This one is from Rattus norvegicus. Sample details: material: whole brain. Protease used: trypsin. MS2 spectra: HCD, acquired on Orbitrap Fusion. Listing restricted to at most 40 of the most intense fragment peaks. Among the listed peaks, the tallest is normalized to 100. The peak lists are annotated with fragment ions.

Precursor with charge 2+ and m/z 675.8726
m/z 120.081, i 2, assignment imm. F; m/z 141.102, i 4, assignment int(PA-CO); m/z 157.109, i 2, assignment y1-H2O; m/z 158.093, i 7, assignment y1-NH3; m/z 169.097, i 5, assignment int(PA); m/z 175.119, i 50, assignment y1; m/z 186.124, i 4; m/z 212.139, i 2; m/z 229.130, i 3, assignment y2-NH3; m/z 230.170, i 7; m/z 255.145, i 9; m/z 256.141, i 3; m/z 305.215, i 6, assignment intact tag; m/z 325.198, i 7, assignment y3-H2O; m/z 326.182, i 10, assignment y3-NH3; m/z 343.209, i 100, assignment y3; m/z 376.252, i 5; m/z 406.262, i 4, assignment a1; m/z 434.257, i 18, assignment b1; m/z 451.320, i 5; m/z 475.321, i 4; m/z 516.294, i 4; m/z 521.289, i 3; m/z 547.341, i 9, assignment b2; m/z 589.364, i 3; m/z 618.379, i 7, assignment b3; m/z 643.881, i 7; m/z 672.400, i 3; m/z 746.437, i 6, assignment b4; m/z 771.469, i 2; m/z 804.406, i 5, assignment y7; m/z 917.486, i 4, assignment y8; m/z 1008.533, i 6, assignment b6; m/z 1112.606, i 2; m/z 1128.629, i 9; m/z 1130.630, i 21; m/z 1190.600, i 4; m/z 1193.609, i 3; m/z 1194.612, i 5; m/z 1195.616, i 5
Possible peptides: {"(+304.21)-ELAQFDPAR": "near certain, 99%"}
Monoisotopic mass: 1349.7264 Da
Precursor mass error: +3.1 ppm
Bonds covered: 6 of 8
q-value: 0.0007
Precursor neutral mass: 1349.731 Da
Residues the ladder does not order: F5-D6, P7-A8